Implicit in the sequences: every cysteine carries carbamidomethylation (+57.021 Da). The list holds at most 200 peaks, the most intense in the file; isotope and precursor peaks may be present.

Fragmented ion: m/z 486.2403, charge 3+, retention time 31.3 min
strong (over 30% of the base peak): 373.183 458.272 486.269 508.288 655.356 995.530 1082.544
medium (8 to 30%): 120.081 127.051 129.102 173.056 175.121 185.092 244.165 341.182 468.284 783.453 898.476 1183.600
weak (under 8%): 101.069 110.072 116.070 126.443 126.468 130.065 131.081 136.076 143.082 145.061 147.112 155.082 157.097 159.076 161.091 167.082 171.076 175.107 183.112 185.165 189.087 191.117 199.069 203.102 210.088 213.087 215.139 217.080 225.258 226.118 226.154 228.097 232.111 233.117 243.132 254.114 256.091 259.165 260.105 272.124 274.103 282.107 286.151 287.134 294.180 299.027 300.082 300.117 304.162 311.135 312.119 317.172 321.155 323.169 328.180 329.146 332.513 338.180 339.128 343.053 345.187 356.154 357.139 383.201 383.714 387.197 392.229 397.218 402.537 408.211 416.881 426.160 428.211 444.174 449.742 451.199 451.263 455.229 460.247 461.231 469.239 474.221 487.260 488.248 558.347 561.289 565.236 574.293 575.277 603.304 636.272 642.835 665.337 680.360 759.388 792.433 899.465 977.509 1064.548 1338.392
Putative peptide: GDTTSPDKFGLYR
Reliability: confident
Elemental formula: C64H97N17O22; Monoisotopic mass: 1455.6994 Da; Matched intensity: 45%; Organism: Sordaria macrospora; Residues the ladder does not order: G1-D2, T4-S5
Matched peaks: {"995.530": "y(8)", "655.356": "y(5)", "508.288": "y(4)", "783.453": "y(6)", "185.092": "SP internal", "120.081": "imm(F)", "898.476": "y(7)", "173.056": "b(2)", "341.182": "PDK internal", "1183.600": "y(10)", "175.121": "y(1)", "157.097": "SP-CO internal", "145.061": "a(2)", "1064.548": "y(9)-H2O", "392.229": "y(6)²⁺", "642.835": "y(11)²⁺", "977.509": "y(8)-H2O", "338.180": "y(2)", "213.087": "PD internal", "300.117": "SPD internal", "451.263": "y(3)", "189.087": "TS internal", "136.076": "imm(Y)", "274.103": "b(3)", "282.107": "SPD-H2O internal", "256.091": "b(3)-H2O", "175.107": "TT-CO internal", "488.248": "PDKF internal", "449.742": "y(7)²⁺", "161.091": "TS-CO internal", "357.139": "b(4)-H2O", "203.102": "TT internal", "428.211": "SPDK internal", "171.076": "TS-H2O internal", "383.714": "y(6)-NH3²⁺", "444.174": "b(5)-H2O", "217.080": "DT internal", "328.180": "y(5)²⁺", "321.155": "y(2)-NH3", "167.082": "SP-H2O internal", "199.069": "DT-H2O internal"}

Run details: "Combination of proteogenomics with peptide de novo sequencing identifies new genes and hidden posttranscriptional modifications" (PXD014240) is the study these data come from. The sample comes from Sordaria macrospora. Conditions of this sample: strain: R19027 (wild type); genotype: wild type; genome: PRJNA391581; material: mycelium; time: 7 days; medium: BMM liquid medium; method: trypsin digestion, pH 8. The protease used was trypsin.